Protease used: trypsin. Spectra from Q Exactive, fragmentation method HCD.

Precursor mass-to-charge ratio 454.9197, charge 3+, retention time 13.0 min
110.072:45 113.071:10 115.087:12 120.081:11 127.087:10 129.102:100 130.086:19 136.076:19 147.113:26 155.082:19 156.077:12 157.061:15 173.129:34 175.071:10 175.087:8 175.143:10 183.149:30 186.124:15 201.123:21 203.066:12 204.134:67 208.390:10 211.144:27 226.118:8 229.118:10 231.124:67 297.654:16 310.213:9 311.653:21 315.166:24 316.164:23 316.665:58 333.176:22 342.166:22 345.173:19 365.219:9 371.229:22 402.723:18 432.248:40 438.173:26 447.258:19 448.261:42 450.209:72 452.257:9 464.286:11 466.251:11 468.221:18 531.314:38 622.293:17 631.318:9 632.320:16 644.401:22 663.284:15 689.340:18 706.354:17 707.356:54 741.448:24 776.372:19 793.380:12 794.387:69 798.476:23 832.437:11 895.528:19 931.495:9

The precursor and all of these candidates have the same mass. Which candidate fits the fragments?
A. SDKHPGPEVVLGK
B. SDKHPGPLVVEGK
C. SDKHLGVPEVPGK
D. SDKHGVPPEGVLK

B, namely SDKHPGPLVVEGK. The counts of b and y ions that match are 12 for A, 18 for B, 6 for C and 5 for D.

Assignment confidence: near certain, 99%
Explained peaks: 147.113 (y1), 204.134 (y2), 333.176 (y3), 432.248 (y4), 531.314 (y5), 644.401 (y6), 741.448 (y7), 371.229 (y7^2), 798.476 (y8), 895.528 (y9), 448.261 (y9^2), 203.066 (b2), 468.221 (b4), 622.293 (b6), 311.653 (b6^2), 832.437 (b8), 931.495 (b9), 466.251 (b9^2), 129.102 (y1-18), 130.086 (y1-17), 186.124 (y2-18), 315.166 (y3-18), 450.209 (b4-18), 175.071 (a2), 127.087 (int PG-28), 155.082 (int PG), 183.149 (int PL-28), 201.123 (int VE-28), 211.144 (int PL), 229.118 (int VE), 310.213 (int PLV), 365.219 (int PGPL), 464.286 (int PGPLV), 110.072 (immonium H)